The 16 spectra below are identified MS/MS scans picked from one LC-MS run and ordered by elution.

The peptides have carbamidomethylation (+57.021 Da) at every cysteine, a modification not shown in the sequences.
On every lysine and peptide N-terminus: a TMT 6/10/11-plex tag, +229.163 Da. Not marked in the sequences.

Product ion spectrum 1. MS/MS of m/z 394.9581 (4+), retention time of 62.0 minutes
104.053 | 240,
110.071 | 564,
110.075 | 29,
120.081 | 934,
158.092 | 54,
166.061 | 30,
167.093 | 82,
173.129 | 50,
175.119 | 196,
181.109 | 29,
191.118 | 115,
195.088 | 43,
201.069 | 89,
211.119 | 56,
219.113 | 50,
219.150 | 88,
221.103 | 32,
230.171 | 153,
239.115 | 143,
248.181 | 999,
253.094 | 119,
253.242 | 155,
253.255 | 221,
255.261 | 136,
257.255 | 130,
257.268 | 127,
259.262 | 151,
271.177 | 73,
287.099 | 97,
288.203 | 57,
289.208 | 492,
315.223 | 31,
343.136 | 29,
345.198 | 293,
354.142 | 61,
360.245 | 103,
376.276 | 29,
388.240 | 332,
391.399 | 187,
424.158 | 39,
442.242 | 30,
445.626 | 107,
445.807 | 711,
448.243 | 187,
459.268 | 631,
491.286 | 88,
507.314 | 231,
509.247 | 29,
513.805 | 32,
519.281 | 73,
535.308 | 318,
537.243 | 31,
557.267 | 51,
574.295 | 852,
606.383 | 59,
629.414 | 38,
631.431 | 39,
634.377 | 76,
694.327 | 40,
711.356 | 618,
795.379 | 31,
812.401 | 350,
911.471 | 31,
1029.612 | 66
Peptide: MSAFVTHDGNLR
Posterior probability: 99%
Identified fragments:
* 175.119 = y1
* 288.203 = y2
* 459.268 = y4
* 574.295 = y5
* 711.356 = y6
* 812.401 = y7
* 911.471 = y8
* 448.243 = b2
* 519.281 = b3
* 158.092 = y1-NH3
* 271.177 = y2-NH3
* 442.242 = y4-NH3
* 557.267 = y5-NH3
* 694.327 = y6-NH3
* 795.379 = y7-NH3
* 491.286 = a3
* 191.118 = int AF-CO
* 211.119 = int TH-CO
* 219.113 = int AF
* 221.103 = int TH-H2O
* 239.115 = int TH
* 253.094 = int HD
* 287.099 = int DGN
* 354.142 = int THD
* 424.158 = int HDGN
* 104.053 = M immonium
* 110.071 = H immonium
* 120.081 = F immonium
* 230.171 = whole tag

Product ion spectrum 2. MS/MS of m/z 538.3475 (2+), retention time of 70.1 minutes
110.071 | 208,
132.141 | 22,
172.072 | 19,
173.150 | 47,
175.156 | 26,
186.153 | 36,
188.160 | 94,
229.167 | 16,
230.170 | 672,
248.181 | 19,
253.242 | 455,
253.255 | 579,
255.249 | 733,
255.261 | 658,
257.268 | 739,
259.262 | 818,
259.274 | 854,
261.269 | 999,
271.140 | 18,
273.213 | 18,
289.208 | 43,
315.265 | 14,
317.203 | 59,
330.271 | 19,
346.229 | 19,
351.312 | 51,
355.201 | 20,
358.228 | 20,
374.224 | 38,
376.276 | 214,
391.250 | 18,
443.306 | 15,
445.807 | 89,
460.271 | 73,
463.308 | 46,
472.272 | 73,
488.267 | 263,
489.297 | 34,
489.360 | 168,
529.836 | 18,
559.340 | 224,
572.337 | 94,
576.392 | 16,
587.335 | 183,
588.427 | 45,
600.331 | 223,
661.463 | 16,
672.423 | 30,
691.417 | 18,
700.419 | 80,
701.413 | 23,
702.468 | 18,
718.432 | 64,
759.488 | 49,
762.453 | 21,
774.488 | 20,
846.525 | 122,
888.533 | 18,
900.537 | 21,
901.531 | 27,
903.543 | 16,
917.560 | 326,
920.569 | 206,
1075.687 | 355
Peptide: SGAAAIK
Posterior probability: 85%
Close rivals: none of these, probability 15%
Identified fragments:
* 376.276 = y1
* 489.360 = y2
* 702.468 = y5
* 759.488 = y6
* 317.203 = b1
* 374.224 = b2
* 587.335 = b5
* 700.419 = b6
* 289.208 = a1
* 346.229 = a2
* 559.340 = a5
* 672.423 = a6
* 529.836 = precursor-NH3^2
* 1075.687 = precursor
* 230.170 = whole tag
Likely co-fragmented peptide: QGGQHIADISK [z=3] - y2 463.308, b3 472.272, y3 576.392, b4 600.331, y4 691.417, y5 762.453

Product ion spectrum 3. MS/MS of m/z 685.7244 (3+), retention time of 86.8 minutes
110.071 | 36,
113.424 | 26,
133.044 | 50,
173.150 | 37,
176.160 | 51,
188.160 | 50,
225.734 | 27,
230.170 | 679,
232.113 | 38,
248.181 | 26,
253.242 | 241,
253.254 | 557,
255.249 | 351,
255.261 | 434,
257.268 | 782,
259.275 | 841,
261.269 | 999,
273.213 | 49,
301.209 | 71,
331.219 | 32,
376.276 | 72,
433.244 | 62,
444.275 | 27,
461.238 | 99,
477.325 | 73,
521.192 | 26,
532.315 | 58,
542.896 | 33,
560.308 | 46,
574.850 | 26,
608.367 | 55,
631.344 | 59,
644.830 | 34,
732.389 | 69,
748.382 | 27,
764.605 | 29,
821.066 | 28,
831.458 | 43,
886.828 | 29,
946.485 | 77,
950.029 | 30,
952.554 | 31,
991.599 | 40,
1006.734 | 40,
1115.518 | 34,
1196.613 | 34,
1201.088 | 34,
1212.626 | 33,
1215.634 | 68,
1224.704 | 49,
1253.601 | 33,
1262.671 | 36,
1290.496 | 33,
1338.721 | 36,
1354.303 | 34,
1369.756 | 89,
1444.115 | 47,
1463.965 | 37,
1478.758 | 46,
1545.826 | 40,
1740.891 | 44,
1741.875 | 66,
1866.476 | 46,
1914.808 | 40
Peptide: ACVATVDSGKMTK
Posterior probability: 90%
Identified fragments:
* 376.276 = y1
* 477.325 = y2
* 608.367 = y3
* 1224.704 = y7
* 301.209 = b1
* 461.238 = b2
* 560.308 = b3
* 631.344 = b4
* 732.389 = b5
* 831.458 = b6
* 946.485 = b7
* 273.213 = a1
* 433.244 = a2
* 532.315 = a3
* 133.044 = C(cam) immonium
* 230.170 = whole tag

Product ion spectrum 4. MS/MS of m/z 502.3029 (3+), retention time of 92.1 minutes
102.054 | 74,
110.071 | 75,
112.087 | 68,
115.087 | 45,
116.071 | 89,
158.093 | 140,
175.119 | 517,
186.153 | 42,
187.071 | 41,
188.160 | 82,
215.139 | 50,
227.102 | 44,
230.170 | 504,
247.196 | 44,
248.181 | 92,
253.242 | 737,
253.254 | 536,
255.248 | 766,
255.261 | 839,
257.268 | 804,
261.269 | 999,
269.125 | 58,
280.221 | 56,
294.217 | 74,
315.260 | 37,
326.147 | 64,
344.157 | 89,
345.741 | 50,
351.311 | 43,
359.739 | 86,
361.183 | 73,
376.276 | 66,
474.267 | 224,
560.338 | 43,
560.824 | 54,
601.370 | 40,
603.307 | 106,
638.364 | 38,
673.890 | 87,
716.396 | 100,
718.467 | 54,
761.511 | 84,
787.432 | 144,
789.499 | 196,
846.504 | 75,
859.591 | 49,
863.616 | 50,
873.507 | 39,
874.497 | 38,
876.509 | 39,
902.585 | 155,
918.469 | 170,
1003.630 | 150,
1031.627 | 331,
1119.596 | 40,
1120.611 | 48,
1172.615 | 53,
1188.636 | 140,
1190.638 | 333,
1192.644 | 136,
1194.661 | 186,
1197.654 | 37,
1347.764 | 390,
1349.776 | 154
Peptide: KMALELGER
Posterior probability: 99%
Identified fragments:
* 175.119 = y1
* 361.183 = y3
* 474.267 = y4
* 603.307 = y5
* 716.396 = y6
* 787.432 = y7
* 918.469 = y8
* 294.217 = b1^2
* 718.467 = b2
* 359.739 = b2^2
* 789.499 = b3
* 902.585 = b4
* 1031.627 = b5
* 601.370 = b7^2
* 158.093 = y1-NH3
* 344.157 = y3-NH3
* 761.511 = a3
* 1003.630 = a5
* 102.054 = E immonium
* 112.087 = R-NH3 immonium
* 230.170 = whole tag

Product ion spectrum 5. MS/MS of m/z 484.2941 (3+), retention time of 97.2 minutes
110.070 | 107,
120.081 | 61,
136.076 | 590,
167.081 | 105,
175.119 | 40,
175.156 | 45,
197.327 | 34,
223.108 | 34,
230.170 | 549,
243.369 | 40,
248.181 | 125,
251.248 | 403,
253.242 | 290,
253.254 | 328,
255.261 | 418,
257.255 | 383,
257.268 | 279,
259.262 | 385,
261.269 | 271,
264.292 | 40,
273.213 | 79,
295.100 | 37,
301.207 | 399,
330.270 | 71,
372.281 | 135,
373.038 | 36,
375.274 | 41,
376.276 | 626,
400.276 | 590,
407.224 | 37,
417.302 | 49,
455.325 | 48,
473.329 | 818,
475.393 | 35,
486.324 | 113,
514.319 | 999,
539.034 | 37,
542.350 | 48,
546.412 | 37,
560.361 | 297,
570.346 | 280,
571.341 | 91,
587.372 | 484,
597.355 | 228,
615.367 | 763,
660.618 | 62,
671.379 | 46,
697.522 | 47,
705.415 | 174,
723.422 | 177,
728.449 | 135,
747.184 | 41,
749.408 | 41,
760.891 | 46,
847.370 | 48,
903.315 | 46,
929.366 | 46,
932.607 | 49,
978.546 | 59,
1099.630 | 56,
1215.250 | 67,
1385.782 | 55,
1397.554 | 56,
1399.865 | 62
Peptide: AVNTLYSPK
Posterior probability: 99%
Identified fragments:
* 376.276 = y1
* 473.329 = y2
* 560.361 = y3
* 723.422 = y4
* 301.207 = b1
* 400.276 = b2
* 514.319 = b3
* 615.367 = b4
* 728.449 = b5
* 978.546 = b7
* 542.350 = y3-H2O
* 705.415 = y4-H2O
* 597.355 = b4-H2O
* 273.213 = a1
* 372.281 = a2
* 486.324 = a3
* 587.372 = a4
* 136.076 = Y immonium
* 230.170 = whole tag

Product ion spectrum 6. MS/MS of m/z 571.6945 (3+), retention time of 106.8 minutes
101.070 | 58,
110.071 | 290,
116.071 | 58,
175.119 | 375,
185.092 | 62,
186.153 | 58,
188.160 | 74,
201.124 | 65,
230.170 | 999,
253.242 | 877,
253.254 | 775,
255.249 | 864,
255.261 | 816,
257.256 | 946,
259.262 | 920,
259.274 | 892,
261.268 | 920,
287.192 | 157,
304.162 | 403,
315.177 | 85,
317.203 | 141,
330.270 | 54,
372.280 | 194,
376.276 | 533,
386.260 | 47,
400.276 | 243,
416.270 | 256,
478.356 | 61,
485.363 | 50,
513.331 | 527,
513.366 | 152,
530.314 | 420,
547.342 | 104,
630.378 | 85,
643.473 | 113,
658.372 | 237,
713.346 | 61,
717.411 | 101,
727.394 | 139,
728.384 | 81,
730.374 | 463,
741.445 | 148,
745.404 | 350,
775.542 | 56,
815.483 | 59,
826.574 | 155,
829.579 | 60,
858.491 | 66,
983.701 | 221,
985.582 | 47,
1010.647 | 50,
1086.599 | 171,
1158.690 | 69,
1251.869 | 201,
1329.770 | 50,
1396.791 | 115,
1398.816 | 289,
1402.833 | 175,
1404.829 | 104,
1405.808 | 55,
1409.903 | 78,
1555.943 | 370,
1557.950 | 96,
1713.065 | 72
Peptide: GIILKPSLEER
Posterior probability: 90%
Identified fragments:
* 175.119 = y1
* 304.162 = y2
* 730.374 = y6
* 287.192 = b1
* 400.276 = b2
* 513.366 = b3
* 983.701 = b5
* 1409.903 = b9
* 713.346 = y6-NH3
* 372.280 = a2
* 485.363 = a3
* 1713.065 = precursor
* 230.170 = whole tag
Likely co-fragmented peptide: SVNQSLLDLHK [z=3] - y1 376.276, b2 416.270, y2 513.331, b3 530.314, b4 658.372, y4 741.445, b5 745.404, b6 858.491, b8 1086.599

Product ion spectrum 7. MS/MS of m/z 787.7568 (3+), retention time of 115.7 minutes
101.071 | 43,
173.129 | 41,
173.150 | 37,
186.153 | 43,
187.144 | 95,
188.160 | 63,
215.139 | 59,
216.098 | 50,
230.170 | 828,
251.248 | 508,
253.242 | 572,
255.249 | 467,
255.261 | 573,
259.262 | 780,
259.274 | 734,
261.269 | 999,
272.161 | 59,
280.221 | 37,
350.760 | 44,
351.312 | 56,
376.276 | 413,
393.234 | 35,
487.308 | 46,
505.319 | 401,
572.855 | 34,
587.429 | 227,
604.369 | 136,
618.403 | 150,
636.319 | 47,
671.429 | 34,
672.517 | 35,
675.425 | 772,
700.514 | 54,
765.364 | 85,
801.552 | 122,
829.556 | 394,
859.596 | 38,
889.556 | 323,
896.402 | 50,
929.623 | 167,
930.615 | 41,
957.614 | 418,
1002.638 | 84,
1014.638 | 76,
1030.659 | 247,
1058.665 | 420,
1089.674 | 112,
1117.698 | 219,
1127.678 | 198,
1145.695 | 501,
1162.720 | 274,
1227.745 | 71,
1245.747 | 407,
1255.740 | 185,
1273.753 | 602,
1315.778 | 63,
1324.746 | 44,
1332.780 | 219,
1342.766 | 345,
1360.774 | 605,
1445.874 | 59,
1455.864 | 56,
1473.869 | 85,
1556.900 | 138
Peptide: YNEEMQAFTGKPMK
Posterior probability: 90%
Identified fragments:
* 376.276 = y1
* 604.369 = y3
* 393.234 = b1
* 636.319 = b3
* 765.364 = b4
* 896.402 = b5
* 101.071 = Q immonium
* 230.170 = whole tag
Likely co-fragmented peptide: KLEQTSQSLTLGIEK [z=3] - y2 505.319, y3 618.403, y4 675.425, b2 700.514, b3 829.556, y6 889.556, b4 957.614, y7 1002.638, b5 1058.665, y8 1089.674, b6 1145.695, b7 1273.753, b9 1473.869

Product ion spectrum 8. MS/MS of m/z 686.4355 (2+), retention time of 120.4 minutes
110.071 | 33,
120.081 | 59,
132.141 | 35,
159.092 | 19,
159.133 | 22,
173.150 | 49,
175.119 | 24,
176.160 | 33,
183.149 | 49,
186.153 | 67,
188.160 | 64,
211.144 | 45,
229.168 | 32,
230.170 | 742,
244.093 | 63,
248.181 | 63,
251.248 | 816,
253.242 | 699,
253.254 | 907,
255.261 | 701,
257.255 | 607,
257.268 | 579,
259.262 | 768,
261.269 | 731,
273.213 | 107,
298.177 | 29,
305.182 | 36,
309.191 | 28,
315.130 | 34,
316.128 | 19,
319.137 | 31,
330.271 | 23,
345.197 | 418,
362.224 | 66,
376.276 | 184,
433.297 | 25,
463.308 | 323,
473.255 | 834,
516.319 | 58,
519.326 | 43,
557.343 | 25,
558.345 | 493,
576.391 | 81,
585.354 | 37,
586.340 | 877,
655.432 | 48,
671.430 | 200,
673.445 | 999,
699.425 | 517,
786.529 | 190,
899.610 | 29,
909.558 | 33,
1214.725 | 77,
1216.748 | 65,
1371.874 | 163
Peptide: DQLLPISK
Posterior probability: 99%
Identified fragments:
* 376.276 = y1
* 463.308 = y2
* 576.391 = y3
* 673.445 = y4
* 786.529 = y5
* 899.610 = y6
* 345.197 = b1
* 473.255 = b2
* 586.340 = b3
* 699.425 = b4
* 909.558 = b6
* 655.432 = y4-H2O
* 558.345 = a3
* 671.430 = a4
* 298.177 = int PIS
* 230.170 = whole tag

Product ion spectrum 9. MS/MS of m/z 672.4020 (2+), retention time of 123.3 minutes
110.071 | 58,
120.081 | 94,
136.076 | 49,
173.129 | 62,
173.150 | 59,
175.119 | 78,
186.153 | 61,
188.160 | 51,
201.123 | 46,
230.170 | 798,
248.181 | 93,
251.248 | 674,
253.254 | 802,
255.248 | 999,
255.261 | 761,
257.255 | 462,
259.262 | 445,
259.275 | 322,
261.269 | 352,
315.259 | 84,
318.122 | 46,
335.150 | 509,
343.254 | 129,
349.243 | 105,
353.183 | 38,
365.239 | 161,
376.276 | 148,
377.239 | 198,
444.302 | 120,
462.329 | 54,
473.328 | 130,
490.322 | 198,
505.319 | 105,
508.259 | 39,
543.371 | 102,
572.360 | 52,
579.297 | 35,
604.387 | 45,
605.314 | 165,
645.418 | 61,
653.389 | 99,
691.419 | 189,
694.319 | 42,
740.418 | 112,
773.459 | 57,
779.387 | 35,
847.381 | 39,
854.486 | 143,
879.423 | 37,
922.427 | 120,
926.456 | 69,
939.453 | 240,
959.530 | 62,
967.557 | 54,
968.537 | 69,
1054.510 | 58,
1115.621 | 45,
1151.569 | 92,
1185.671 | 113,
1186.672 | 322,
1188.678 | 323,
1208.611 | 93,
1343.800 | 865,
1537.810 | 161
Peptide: FLYSVEK
Posterior probability: 90%
Identified fragments:
* 376.276 = y1
* 505.319 = y2
* 604.387 = y3
* 691.419 = y4
* 854.486 = y5
* 377.239 = b1
* 490.322 = b2
* 653.389 = b3
* 740.418 = b4
* 968.537 = b6
* 349.243 = a1
* 462.329 = a2
* 1343.800 = precursor
* 120.081 = F immonium
* 136.076 = Y immonium
* 230.170 = whole tag

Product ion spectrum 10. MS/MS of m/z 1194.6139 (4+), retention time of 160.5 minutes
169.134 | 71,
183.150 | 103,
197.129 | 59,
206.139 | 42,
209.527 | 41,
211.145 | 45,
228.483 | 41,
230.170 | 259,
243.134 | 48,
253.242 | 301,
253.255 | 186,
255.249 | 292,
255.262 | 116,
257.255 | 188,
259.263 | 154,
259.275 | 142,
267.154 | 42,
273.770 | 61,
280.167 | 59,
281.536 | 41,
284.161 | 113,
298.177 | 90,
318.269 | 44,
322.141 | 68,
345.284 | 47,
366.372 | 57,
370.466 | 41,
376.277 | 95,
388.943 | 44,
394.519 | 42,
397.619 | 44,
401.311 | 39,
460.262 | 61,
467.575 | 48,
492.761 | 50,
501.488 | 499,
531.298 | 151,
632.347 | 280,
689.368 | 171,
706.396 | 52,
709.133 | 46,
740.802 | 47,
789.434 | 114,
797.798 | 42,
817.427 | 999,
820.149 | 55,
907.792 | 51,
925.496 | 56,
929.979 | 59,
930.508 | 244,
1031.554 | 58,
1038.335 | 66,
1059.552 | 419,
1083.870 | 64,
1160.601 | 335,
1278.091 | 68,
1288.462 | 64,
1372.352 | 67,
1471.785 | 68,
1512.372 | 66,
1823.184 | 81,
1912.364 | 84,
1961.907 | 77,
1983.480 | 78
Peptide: TEATGQIETPISEPVSFSFMFSSDKEQRNTYGFQTK
Posterior probability: 90%
Identified fragments:
* 376.277 = y1
* 1471.785 = y10
* 460.262 = b2
* 531.298 = b3
* 632.347 = b4
* 689.368 = b5
* 817.427 = b6
* 930.508 = b7
* 1059.552 = b8
* 1160.601 = b9
* 789.434 = a6
* 1031.554 = a8
* 280.167 = int PIS-H2O
* 284.161 = int PVS
* 298.177 = int PIS
* 322.141 = int SFS
* 230.170 = whole tag

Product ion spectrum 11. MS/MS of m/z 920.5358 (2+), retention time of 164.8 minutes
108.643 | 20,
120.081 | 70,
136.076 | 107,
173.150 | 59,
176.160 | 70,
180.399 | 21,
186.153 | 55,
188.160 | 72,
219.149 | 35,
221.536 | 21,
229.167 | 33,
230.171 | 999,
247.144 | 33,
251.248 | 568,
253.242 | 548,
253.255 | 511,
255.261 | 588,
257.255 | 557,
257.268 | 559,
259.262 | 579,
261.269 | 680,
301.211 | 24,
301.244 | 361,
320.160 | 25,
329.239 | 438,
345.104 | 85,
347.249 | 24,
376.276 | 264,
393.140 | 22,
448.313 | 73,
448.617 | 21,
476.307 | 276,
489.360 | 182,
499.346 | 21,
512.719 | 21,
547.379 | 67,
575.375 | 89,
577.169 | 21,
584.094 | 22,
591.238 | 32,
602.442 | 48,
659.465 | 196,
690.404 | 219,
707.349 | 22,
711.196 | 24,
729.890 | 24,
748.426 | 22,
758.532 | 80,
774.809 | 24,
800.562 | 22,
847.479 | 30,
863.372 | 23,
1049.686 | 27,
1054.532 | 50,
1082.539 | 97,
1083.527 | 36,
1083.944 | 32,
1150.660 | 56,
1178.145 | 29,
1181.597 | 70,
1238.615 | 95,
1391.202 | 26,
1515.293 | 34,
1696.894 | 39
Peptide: VFVDGGDYVGLLK
Posterior probability: 99%
Identified fragments:
* 376.276 = y1
* 489.360 = y2
* 602.442 = y3
* 659.465 = y4
* 758.532 = y5
* 1150.660 = y9
* 329.239 = b1
* 476.307 = b2
* 575.375 = b3
* 690.404 = b4
* 1082.539 = b8
* 1181.597 = b9
* 1238.615 = b10
* 301.244 = a1
* 448.313 = a2
* 547.379 = a3
* 320.160 = int YVG
* 345.104 = int DGGD
* 393.140 = int GGDY
* 120.081 = F immonium
* 136.076 = Y immonium
* 230.171 = whole tag

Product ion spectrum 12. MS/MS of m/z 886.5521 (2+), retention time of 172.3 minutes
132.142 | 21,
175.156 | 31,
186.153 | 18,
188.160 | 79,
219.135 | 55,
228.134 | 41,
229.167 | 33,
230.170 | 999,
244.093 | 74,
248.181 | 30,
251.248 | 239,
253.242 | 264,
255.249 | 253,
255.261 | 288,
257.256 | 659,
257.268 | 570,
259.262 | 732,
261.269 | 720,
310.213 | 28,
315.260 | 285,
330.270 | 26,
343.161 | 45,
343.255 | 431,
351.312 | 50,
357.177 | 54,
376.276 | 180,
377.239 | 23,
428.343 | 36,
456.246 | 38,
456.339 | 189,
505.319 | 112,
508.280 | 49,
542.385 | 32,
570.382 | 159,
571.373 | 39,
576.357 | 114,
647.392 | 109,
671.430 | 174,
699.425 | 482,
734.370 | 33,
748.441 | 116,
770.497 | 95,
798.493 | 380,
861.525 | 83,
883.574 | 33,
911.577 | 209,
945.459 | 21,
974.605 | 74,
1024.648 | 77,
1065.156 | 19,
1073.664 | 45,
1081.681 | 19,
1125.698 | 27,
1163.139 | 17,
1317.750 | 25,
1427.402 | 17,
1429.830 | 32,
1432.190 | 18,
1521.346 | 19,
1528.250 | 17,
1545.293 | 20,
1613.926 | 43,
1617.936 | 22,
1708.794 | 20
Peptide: LLNEVLLTAAEK
Posterior probability: 99%
Identified fragments:
* 376.276 = y1
* 505.319 = y2
* 576.357 = y3
* 647.392 = y4
* 748.441 = y5
* 861.525 = y6
* 974.605 = y7
* 343.255 = b1
* 456.339 = b2
* 570.382 = b3
* 699.425 = b4
* 798.493 = b5
* 911.577 = b6
* 315.260 = a1
* 428.343 = a2
* 542.385 = a3
* 671.430 = a4
* 770.497 = a5
* 343.161 = int NEV
* 357.177 = int LNE
* 456.246 = int LNEV
* 230.170 = whole tag

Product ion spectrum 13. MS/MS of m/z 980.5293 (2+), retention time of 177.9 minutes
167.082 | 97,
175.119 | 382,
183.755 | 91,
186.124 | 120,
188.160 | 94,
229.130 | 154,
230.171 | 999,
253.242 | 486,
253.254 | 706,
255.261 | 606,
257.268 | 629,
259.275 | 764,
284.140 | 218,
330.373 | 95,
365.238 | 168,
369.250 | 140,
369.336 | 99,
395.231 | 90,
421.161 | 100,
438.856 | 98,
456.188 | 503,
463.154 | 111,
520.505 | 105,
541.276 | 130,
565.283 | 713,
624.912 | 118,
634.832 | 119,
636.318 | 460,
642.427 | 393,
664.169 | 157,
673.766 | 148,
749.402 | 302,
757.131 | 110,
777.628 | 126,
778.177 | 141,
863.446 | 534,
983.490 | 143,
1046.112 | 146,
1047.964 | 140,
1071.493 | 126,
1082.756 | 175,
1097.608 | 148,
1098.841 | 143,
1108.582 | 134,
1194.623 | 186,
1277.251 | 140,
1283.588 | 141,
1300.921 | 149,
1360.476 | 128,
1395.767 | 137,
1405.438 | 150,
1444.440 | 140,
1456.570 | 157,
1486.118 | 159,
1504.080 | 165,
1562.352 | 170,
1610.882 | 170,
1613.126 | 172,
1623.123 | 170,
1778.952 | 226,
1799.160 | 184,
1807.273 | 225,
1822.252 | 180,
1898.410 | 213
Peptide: YGDALNPWGDIIAVAR
Posterior probability: 90%
Identified fragments:
* 175.119 = y1
* 642.427 = y6
* 1097.608 = y10
* 1395.767 = y13
* 565.283 = b3
* 636.318 = b4
* 749.402 = b5
* 863.446 = b6
* 229.130 = y2-NH3
* 1194.623 = y11-NH3
* 365.238 = a1
* 456.188 = int PWGD
* 230.171 = whole tag

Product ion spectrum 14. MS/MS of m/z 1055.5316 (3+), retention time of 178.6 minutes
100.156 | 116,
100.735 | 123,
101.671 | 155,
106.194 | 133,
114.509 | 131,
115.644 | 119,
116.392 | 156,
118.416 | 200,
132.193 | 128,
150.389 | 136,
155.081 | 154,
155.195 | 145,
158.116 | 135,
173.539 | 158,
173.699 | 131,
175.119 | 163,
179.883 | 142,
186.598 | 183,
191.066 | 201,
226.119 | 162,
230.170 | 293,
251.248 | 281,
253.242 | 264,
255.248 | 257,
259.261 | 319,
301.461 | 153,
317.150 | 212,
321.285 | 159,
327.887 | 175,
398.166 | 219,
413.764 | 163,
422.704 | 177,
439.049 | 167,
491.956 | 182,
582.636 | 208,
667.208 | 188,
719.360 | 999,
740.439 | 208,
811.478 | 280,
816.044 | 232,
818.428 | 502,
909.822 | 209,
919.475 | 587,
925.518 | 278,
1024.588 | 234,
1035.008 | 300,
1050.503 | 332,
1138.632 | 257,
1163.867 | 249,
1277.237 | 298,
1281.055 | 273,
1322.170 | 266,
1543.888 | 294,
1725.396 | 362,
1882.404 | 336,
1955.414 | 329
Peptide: SICEVTMSTPGENMFLNVNAPLQLGGR
Posterior probability: 90%
Identified fragments:
* 175.119 = y1
* 740.439 = y7
* 811.478 = y8
* 925.518 = y9
* 1024.588 = y10
* 1138.632 = y11
* 719.360 = b4
* 818.428 = b5
* 919.475 = b6
* 398.166 = int PGEN
* 230.170 = whole tag

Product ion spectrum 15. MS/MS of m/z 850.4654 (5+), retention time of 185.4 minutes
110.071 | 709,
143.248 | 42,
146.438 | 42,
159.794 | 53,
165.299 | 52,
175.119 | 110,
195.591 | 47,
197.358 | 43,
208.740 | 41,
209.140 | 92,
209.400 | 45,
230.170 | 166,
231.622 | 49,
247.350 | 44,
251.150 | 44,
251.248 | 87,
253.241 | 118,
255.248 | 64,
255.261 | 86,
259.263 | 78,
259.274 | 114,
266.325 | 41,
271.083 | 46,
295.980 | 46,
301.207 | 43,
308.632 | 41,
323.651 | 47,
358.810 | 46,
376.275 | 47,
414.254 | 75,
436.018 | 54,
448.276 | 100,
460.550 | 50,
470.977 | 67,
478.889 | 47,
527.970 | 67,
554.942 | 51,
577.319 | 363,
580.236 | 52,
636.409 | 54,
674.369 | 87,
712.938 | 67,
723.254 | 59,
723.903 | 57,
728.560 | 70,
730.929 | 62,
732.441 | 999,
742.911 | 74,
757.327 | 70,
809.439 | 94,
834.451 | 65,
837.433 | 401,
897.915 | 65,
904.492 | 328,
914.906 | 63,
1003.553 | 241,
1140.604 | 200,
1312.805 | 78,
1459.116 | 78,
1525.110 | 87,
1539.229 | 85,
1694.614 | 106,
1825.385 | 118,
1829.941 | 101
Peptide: AFEPYPPSKPLFGIHLANDVEDVIHVGDPIYAIR
Posterior probability: 90%
Identified fragments:
* 175.119 = y1
* 732.441 = y6
* 904.492 = y8
* 1003.553 = y9
* 1140.604 = y10
* 301.207 = b1
* 448.276 = b2
* 577.319 = b3
* 674.369 = b4
* 837.433 = b5
* 809.439 = a5
* 251.150 = int IH
* 110.071 = H immonium
* 230.170 = whole tag

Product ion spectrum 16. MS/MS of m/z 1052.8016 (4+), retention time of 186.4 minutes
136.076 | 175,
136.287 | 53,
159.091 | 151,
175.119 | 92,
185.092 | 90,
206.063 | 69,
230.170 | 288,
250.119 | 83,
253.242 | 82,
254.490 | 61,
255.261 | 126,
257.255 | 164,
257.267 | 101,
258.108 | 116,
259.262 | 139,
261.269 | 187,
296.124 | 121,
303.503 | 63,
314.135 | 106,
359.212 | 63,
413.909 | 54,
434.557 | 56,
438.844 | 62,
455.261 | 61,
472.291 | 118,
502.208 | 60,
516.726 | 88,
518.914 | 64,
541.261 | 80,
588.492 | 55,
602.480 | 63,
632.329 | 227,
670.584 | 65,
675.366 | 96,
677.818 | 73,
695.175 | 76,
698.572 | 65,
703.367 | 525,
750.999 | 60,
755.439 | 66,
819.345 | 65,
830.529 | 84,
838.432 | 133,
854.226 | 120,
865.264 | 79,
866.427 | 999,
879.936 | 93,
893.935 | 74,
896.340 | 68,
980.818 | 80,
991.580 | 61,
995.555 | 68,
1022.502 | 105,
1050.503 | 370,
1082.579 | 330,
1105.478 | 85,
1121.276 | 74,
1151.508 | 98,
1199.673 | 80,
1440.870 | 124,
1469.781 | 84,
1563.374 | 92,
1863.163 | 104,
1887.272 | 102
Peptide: EICAYPSPSELNYWQAAEGIFIKPTESPVPTVR
Posterior probability: 90%
Identified fragments:
* 175.119 = y1
* 755.439 = y7
* 1082.579 = y10
* 359.212 = b1
* 472.291 = b2
* 632.329 = b3
* 703.367 = b4
* 866.427 = b5
* 1050.503 = b7
* 455.261 = y4-NH3
* 991.580 = y16-NH3^2
* 675.366 = a4
* 838.432 = a5
* 185.092 = int PS
* 258.108 = int AEG
* 296.124 = int PSE-H2O
* 314.135 = int PSE
* 541.261 = int PSELN
* 136.076 = Y immonium
* 159.091 = W immonium
* 230.170 = whole tag

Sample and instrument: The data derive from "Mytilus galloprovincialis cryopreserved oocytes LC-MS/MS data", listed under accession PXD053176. The sample was obtained from Mytilus galloprovincialis. The sample: material: oocytes; multiplexed conditions: seawater control, DMSO 1.5 M, ethylene glycol 1.5 M, each cryoprotectant with flash freezing or monitored slow freezing; fraction: 6. Protein digestion was performed with trypsin. Tandem mass spectra were obtained on LTQ Orbitrap Elite.